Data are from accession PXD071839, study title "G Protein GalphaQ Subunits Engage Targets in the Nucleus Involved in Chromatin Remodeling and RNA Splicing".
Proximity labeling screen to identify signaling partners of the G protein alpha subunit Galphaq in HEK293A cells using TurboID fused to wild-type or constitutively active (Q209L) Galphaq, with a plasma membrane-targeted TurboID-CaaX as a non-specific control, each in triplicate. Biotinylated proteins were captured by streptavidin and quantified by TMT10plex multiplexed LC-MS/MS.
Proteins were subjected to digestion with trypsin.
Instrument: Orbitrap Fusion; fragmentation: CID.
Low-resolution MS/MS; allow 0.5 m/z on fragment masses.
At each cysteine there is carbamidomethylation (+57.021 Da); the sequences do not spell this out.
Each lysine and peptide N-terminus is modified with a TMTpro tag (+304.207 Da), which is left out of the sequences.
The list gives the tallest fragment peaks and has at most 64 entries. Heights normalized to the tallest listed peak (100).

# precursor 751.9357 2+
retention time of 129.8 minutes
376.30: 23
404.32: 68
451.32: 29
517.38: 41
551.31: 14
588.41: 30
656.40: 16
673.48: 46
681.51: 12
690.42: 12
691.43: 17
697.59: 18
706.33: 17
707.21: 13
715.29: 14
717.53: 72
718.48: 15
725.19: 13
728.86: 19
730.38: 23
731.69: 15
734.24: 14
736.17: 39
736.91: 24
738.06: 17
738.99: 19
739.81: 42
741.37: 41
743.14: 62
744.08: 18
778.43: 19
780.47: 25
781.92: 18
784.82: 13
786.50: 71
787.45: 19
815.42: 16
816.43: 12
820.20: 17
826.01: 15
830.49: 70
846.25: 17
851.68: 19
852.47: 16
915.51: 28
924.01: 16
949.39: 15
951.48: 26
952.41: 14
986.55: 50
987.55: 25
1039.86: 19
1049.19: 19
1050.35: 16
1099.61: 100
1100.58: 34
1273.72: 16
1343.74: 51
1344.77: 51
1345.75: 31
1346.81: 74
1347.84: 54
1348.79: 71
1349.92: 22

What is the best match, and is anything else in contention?
VLAELPQCLR
Est. probability: 99%

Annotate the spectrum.
376.30 a1
404.32 b1
517.38 b2
588.41 b3
656.40 y5-NH3
673.48 y5
717.53 b4
718.48 b4 isotope
743.14 precursor-H2O 2+
786.50 y6
787.45 y6 isotope
830.49 b5
915.51 y7
986.55 y8
987.55 y8 isotope
1099.61 y9
1100.58 y9 isotope